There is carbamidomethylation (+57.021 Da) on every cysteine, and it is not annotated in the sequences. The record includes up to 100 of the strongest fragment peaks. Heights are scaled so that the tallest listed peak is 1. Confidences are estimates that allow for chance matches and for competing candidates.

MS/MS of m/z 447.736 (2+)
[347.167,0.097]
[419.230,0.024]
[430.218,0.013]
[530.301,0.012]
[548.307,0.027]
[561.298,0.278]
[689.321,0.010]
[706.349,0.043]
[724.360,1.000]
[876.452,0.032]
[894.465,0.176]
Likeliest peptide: GIYK(hib)GDR
Estimated confidence: very likely
Mods: hydroxyisobutyrylation on K4
Calculated mass: 893.4607 Da
Matched intensity: 97%
Bonds covered: 4 of 6
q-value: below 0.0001
Observed mass: 893.457 Da
Order not fixed by the main ion series: G5-R7
Peak labels:
- 724.36: y5
- 561.30: y4
- 894.47: prec
- 347.17: y3
- 706.35: y5-H2O
- 548.31: b4
- 419.23: y6^2
- 530.30: b4-H2O

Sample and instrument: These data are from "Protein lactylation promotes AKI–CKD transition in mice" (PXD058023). The material is from Mus musculus. The sample: material: kidney. Cleaved with trypsin. Mass spectrometer: timsTOF Pro. Fragment peaks have been charge-reduced to 1+ wherever their charge could be determined.